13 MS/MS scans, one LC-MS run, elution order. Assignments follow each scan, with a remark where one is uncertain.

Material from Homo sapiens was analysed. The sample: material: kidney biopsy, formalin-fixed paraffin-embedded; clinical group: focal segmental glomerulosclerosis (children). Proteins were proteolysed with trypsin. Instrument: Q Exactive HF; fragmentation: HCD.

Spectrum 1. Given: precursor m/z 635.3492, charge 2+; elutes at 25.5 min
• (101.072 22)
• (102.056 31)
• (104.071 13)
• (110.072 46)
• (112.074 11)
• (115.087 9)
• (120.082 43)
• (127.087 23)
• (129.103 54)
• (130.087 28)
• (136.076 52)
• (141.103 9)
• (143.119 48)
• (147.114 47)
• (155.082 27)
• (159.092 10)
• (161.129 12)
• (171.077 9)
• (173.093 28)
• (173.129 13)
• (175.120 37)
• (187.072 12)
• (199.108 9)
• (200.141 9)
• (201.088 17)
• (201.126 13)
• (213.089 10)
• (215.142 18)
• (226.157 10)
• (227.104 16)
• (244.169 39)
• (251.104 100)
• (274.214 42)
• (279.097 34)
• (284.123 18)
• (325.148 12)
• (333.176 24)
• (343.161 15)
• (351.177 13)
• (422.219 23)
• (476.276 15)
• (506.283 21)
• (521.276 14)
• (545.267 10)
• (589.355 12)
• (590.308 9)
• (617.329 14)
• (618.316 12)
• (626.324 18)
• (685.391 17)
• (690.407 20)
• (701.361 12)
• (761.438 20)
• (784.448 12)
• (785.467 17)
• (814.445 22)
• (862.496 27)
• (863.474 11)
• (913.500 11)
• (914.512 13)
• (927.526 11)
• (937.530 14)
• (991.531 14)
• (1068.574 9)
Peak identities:
147.11	y1 +K
333.18	y3 +GE
545.27	y5 +PD
701.36	y6 +R
351.18	y6++
814.45	y7 +I
927.53	y8 +L
343.16	b3 +(+27.99)-VNT
129.10	y1-H2O
130.09	y1-NH3
506.28	y9-NH3++
325.15	b3-H2O
102.06	imm(E)
Plausible peptides:
#1 (+27.99)-VNTLIRPDGEK (strong)
Explained intensity: 22%
Backbone bonds with an ion: 6 of 10
Order not shown by the fragments: V1-T3, P7-D8, G9-E10

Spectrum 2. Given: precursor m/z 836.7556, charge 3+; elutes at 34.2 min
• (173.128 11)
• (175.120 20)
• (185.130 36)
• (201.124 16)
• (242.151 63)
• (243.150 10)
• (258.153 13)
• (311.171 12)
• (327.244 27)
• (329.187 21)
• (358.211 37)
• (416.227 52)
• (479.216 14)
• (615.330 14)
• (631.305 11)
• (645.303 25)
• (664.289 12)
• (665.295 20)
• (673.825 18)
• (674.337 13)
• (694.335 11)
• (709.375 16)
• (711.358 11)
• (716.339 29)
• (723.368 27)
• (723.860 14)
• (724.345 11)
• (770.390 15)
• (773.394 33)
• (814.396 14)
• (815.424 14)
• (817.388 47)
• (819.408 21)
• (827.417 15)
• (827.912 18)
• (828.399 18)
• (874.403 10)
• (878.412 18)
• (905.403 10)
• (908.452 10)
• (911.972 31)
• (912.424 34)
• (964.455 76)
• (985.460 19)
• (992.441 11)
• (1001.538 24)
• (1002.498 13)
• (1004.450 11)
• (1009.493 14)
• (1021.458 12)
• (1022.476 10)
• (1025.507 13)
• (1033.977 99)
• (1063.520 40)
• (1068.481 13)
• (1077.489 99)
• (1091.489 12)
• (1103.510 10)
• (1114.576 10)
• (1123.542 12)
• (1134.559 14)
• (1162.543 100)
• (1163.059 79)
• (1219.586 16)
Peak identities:
175.12	y1 +R
329.19	y3 +GP
416.23	y4 +S
645.30	y6 +ND
716.34	y7 +A
817.39	y8 +T
964.46	y9 +F
1063.52	y10 +V
985.46	y17++
1033.98	y18++ +P
1077.49	y19++ +S
1162.54	y21++ +GI
185.13	b2 +AL
242.15	b3 +G
1009.49	b9
673.83	b12++ +HAE
723.37	b13++ +V
1068.48	y19-H2O++
173.13	internal IS-CO
201.12	internal IS
Plausible peptides:
#1 ALGISPFH(+57.02)EHAEVVFTANDSGPR (very weak)
#2 ALGISPFHEH(+57.02)AEVVFTANDSGPR (very weak)
Positional isomers that this scan does not fully resolve.

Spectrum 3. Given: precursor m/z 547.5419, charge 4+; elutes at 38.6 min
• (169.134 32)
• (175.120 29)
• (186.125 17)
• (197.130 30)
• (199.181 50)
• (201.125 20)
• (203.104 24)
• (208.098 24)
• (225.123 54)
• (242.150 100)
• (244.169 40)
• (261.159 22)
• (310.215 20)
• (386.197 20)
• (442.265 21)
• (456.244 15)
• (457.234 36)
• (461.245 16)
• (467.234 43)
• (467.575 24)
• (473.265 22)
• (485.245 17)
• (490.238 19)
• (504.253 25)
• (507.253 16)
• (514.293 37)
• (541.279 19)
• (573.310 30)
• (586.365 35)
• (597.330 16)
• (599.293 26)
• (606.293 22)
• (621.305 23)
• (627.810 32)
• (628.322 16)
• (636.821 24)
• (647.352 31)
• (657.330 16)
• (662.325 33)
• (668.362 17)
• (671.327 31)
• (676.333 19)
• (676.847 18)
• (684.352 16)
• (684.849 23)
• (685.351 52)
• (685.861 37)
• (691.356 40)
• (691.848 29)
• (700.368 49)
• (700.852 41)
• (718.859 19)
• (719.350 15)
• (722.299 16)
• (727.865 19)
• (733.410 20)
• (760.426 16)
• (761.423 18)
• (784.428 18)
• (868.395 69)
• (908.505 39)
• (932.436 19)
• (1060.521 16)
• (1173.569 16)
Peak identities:
244.17	y2 +PK
473.27	y4 +QT
586.37	y5 +L
733.41	y6 +F
442.27	b4
573.31	b5 +M
1060.52	b9
599.29	b10++ +H
627.81	b11++ +G
671.33	b12++ +S
727.87	b13++ +L
456.24	y4-NH3
662.33	b12-H2O++
718.86	b13-H2O++
719.35	b13-NH3++
Plausible peptides:
#1 LK(+14.02)GEMMDLQHGSLFLQTPK (moderate)
#2 LKGE(+14.02)MMDLQHGSLFLQTPK (very weak)
Positional isomers that this scan does not fully resolve.

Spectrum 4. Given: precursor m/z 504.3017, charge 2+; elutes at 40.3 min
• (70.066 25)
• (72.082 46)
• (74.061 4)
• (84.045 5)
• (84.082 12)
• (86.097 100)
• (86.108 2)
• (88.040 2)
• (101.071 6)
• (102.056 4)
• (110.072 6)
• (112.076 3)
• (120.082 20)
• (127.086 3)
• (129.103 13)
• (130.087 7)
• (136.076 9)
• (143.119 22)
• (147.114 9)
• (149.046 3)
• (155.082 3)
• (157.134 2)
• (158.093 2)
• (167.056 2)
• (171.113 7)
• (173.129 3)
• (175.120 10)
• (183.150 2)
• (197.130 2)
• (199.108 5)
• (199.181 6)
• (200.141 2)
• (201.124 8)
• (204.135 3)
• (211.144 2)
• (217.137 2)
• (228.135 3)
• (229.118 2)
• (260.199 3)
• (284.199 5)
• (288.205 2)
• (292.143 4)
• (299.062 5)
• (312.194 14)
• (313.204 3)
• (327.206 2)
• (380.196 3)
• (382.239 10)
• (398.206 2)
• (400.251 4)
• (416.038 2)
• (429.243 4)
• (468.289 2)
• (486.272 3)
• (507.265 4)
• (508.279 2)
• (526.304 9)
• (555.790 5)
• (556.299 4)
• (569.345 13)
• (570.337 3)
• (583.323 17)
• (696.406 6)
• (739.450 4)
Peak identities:
147.11	y1 +K
204.14	y2 +G
429.24	y5 +PGA
526.30	y6 +P
583.32	y7 +G
696.41	y8 +L
199.11	b2 +(+27.99)-AV
312.19	b3 +L
129.10	y1-H2O
130.09	y1-NH3
171.11	a2
284.20	a3
127.09	internal GP-CO
155.08	internal GP
380.20	internal PPGAG
70.07	imm(P)
72.08	imm(V)
84.08	imm(K-NH3)
86.10	imm(L/I)
Plausible peptides:
#1 (+27.99)-AVLLGPPGAGK (strong)
Explained intensity: 58%
Backbone bonds with an ion: 7 of 10
Order not shown by the fragments: A1-V2, P7-A9

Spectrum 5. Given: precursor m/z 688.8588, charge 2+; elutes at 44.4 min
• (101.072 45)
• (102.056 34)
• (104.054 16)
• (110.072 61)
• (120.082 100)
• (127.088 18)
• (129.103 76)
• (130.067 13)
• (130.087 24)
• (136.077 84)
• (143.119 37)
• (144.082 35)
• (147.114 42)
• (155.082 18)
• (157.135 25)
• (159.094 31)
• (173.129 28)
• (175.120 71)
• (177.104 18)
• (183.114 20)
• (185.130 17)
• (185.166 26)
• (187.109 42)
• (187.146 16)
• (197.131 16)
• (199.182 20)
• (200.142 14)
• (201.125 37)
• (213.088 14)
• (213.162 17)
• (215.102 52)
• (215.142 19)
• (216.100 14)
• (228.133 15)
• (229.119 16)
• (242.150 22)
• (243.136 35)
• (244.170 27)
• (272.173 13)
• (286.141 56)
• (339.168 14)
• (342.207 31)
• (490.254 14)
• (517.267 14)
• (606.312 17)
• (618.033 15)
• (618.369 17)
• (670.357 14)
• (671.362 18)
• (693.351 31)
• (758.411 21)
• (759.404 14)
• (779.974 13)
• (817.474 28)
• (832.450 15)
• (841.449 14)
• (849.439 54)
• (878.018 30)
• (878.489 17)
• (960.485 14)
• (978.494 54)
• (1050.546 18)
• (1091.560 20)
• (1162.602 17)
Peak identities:
175.12	y1 +R
606.31	y4 +HFF
693.35	y5 +S
849.44	y7 +GV
978.49	y8 +E
1091.56	y9 +L
1162.60	y10 +A
215.10	b2 +DV
286.14	b3 +A
960.49	y8-H2O
187.11	a2
102.06	imm(E)
110.07	imm(H)
120.08	imm(F)
Plausible peptides:
#1 DVALEGVSHFFR (very strong)
Explained intensity: 35%
Backbone bonds with an ion: 7 of 11
Order not shown by the fragments: D1-V2, G6-V7, H9-F11

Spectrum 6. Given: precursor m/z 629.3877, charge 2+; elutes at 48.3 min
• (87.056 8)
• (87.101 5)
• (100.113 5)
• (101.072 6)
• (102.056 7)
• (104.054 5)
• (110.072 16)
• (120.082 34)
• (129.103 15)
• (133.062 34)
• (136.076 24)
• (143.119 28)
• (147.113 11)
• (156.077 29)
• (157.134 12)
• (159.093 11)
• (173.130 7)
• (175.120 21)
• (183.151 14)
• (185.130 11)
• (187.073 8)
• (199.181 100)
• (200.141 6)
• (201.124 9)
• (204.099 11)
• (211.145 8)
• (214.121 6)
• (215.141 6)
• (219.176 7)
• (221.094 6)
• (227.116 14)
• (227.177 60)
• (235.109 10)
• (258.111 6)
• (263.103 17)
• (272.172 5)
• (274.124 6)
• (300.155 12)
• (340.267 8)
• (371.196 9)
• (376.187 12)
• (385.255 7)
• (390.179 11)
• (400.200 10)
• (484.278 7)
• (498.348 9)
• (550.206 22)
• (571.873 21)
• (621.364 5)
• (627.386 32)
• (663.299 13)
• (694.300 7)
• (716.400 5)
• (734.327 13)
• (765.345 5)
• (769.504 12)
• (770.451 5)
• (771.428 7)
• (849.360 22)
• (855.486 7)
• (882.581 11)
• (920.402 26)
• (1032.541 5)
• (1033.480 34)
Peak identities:
175.12	y1 +R
627.39	y5
769.50	y6 +K(+14.02)
385.26	y6++
882.58	y7 +L
571.87	y9++ +FL
263.10	b2 +DF
376.19	b3 +L
235.11	a2
102.06	imm(E)
120.08	imm(F)
Plausible peptides:
#1 DFLLK(+14.02)PELLR (strong)
Explained intensity: 20%
Backbone bonds with an ion: 6 of 9
Order not shown by the fragments: P6-L9

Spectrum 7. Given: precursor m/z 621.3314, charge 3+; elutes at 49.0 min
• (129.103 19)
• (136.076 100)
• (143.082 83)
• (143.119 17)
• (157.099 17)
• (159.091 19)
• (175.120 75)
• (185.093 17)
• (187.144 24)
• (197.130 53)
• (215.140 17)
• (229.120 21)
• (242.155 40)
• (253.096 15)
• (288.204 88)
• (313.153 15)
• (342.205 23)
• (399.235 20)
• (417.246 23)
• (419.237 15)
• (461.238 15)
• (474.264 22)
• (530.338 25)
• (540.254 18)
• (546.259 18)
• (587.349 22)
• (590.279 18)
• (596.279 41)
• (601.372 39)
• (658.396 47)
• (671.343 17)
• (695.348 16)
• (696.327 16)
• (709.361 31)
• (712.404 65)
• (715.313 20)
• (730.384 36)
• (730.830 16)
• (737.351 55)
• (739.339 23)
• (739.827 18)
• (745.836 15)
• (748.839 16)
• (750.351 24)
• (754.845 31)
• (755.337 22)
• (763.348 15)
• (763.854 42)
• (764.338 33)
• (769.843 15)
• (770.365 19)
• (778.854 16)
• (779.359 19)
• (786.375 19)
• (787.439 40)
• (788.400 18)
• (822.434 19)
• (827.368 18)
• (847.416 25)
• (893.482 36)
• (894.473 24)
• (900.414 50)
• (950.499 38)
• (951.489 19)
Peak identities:
175.12	y1 +R
288.20	y2 +L
417.25	y3 +E
530.34	y4 +L
601.37	y5 +A
787.44	y6 +E(+57.02)
950.50	y7 +Y
143.08	b2 +AA
242.16	b3 +V
399.24	y3-H2O
894.47	b11-H2O
313.15	internal PSGA
136.08	imm(Y)
Plausible peptides:
#1 AAVPSGASTGIYE(+57.02)ALELR (very weak)

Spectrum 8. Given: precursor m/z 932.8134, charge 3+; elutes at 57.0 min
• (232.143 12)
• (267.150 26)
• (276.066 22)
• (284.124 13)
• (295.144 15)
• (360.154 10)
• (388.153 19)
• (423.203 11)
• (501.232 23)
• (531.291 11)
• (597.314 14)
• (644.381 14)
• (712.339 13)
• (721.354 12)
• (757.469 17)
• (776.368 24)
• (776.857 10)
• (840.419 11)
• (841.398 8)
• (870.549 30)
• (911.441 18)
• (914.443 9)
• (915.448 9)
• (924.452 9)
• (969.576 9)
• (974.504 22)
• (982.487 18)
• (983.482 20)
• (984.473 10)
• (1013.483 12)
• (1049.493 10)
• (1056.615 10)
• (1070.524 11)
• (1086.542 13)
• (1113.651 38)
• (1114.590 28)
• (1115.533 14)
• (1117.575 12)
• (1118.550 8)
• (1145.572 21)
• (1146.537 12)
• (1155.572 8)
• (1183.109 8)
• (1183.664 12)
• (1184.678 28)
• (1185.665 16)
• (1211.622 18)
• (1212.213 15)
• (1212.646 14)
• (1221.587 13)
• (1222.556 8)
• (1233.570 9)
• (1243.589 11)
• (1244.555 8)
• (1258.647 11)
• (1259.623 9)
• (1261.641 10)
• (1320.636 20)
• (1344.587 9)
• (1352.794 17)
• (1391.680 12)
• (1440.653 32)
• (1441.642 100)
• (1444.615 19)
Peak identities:
531.29	y4
644.38	y5 +L
757.47	y6 +L
870.55	y7 +I
1113.65	y10 +GSV
1184.68	y11 +A
1352.79	y13 +PA
1183.11	y22++
1211.62	y23++ +G
276.07	b2 +DC(+57.02)
1444.62	b13
284.12	internal GPE
Plausible peptides:
#1 DC(+57.02)VGPEVEK(+14.02)AC(+57.02)ANPAAGSVILLENLR (very weak)
#2 DC(+57.02)VGPE(+14.02)VEKAC(+57.02)ANPAAGSVILLENLR (very weak)
#3 DC(+57.02)VGPEVE(+14.02)KAC(+57.02)ANPAAGSVILLENLR (very weak)
Positional isomers that this scan does not fully resolve.

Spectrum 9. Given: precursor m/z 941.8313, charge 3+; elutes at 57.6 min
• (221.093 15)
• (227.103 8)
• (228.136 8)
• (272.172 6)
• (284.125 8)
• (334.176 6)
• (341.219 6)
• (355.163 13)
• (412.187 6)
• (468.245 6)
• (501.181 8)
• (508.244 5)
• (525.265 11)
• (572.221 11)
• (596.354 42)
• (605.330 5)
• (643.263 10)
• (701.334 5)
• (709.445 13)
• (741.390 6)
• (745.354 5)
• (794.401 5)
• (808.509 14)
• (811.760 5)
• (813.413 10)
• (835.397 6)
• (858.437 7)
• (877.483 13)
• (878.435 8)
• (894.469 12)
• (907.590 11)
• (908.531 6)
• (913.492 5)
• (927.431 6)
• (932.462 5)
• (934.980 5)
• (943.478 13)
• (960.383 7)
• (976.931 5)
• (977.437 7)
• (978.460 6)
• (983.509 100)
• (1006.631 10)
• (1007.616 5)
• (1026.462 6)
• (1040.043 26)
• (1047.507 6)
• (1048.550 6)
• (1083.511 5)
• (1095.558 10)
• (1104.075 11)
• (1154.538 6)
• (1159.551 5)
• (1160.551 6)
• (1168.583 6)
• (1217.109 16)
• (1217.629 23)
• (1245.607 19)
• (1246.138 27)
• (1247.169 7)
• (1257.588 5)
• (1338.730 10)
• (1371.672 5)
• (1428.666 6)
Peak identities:
272.17	y2 +PR
596.35	y6
709.45	y7 +I
808.51	y8 +V
907.59	y9 +V
1006.63	y10 +V
1338.73	y13 +GC(+57.02)D
877.48	y16++ +C(+57.02)LK(+14.02)
934.98	y17++ +D
983.51	y18++ +P
1040.04	y19++ +L
1104.08	y20++ +Q
221.09	b2 +GY
334.18	b3 +L
745.35	b7
858.44	b8 +L
1095.56	y20-NH3++
227.10	internal PE
228.14	internal AGV
284.13	internal GPE
355.16	internal PEQ
412.19	internal GPEQ
468.25	internal PEQL
Plausible peptides:
#1 GYLGPEQLPDC(+57.02)LK(+14.02)GC(+57.02)DVVVIPAGVPR (strong)
Explained intensity: 51%
Backbone bonds with an ion: 14 of 25
Order not shown by the fragments: G1-Y2, G4-E6, C11-K13, G14-D16, P21-V24, P25-R26

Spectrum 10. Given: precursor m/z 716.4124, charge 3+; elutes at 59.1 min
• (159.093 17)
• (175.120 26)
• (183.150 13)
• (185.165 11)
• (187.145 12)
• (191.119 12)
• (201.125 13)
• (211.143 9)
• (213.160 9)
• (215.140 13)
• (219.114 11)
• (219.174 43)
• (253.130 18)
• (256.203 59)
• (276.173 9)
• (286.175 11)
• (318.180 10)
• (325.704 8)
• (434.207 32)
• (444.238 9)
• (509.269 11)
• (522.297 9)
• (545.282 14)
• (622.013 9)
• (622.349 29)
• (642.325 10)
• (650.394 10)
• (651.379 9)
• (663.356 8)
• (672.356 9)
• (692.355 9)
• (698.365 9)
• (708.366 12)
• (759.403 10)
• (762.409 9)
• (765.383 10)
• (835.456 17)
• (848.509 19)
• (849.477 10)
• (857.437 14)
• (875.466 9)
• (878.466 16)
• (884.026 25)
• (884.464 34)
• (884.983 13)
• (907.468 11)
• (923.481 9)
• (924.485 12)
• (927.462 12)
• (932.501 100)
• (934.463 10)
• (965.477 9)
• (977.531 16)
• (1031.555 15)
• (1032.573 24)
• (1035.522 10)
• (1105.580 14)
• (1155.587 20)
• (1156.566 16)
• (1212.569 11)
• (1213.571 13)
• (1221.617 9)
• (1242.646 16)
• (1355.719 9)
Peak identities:
175.12	y1 +R
522.30	y4 +YLA
878.47	y7 +NLE
977.53	y8 +V
1105.58	y9 +Q
1242.65	y10 +H
1355.72	y11 +I
835.46	y15++
932.50	y17++ +PP
622.35	b6
875.47	y16-NH3++
923.48	y17-H2O++
256.20	a2
509.27	internal PPGSGI
Plausible peptides:
#1 (+57.02)-IIPPGSGIIHQVNLEYLAR (moderate)

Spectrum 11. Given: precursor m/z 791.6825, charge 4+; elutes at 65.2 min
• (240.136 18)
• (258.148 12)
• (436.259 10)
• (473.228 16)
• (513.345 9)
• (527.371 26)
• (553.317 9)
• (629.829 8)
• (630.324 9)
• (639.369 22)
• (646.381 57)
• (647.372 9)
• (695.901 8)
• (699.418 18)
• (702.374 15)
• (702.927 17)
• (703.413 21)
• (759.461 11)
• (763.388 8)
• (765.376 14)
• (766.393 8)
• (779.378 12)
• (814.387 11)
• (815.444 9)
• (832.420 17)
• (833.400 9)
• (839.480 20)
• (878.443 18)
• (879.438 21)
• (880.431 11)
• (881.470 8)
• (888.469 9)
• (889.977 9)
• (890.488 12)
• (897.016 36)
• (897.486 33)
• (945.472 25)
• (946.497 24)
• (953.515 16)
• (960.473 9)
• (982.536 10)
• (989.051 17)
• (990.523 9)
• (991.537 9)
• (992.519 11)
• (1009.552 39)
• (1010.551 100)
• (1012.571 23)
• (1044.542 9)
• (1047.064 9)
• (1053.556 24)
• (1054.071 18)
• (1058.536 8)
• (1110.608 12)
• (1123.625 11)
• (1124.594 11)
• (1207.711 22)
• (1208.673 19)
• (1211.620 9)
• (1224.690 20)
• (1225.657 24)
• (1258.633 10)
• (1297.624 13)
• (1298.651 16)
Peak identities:
527.37	y4
646.38	y11++
702.93	y12++ +L
759.46	y13++ +I
839.48	y14++ +C(+57.02)
953.52	y16++ +LD
989.05	y17++ +A
1053.56	y18++ +E
945.47	b10
473.23	b10++
1058.54	b11 +L
1258.63	b13 +EA
629.83	b13++
880.43	b17++
888.47	y15-NH3++
1208.67	y21-NH3++
Plausible peptides:
#1 KDGNASGTTLLEALDC(+57.02)ILPPTRPTDK(+14.02)PLR (very weak)

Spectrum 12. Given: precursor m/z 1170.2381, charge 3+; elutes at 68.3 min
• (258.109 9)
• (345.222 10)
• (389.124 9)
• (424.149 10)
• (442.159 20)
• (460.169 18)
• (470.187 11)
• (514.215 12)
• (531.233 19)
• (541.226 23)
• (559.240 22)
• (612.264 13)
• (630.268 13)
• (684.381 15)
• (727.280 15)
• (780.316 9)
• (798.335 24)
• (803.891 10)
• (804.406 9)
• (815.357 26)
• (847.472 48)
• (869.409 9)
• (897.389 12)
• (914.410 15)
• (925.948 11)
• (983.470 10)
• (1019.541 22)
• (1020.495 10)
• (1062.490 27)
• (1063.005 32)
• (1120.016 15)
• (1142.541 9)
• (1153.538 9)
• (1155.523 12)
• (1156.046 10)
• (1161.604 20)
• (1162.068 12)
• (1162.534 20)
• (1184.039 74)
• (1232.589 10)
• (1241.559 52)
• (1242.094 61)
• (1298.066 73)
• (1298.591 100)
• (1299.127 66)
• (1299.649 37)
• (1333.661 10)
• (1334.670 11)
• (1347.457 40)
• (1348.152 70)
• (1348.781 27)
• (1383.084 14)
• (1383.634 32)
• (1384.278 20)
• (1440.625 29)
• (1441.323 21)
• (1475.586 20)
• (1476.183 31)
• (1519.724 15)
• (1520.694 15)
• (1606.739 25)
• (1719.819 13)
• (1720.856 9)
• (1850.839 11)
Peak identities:
345.22	y3 +AVR
847.47	y7
1161.60	y10 +K(+14.02)GD
1241.56	y23++
258.11	b3 +AEG
460.17	b5 +SD
559.24	b6 +V
630.27	b7 +A
815.36	b9 +NA
914.41	b10 +V
1142.54	b12 +LD
1232.59	y23-H2O++
442.16	b5-H2O
541.23	b6-H2O
612.26	b7-H2O
727.28	b8-NH3
798.34	b9-NH3
897.39	b10-NH3
Plausible peptides:
#1 AEGSDVANAVLDGADC(+57.02)IMLSGETAK(+14.02)GDYPLEAVR (very weak)
#2 AEGSDVANAVLDGADC(+57.02)IMLSGE(+14.02)TAKGDYPLEAVR (very weak)
#3 AEGSDVANAVLDGADC(+57.02)IMLSGETAKGD(+14.02)YPLEAVR (very weak)
Positional isomers that this scan does not fully resolve.

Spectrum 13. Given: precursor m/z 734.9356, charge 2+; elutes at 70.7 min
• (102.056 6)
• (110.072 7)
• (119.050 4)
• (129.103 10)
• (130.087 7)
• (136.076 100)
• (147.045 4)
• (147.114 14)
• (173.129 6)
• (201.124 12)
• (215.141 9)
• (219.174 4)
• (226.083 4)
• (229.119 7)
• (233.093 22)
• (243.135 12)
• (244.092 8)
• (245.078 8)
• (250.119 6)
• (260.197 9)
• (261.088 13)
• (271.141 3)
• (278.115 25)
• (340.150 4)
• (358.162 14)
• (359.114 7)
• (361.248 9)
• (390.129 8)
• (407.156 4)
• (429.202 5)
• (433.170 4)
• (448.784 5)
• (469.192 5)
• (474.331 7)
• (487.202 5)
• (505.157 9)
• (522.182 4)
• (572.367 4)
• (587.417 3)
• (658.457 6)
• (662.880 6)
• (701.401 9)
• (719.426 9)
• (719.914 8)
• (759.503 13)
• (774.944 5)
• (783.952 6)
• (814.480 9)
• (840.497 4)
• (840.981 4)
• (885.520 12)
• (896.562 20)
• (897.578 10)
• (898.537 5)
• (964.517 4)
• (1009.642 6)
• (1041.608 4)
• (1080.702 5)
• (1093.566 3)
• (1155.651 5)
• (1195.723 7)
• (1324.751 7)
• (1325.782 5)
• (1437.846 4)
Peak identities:
701.40	y7
814.48	y8 +I
885.52	y9 +A
1041.61	y10 +K(+27.99)
1155.65	y11 +N
201.12	b2 +SL
173.13	a2
102.06	imm(E)
Plausible peptides:
#1 SLLNK(+27.99)AIEAALAAR (weak)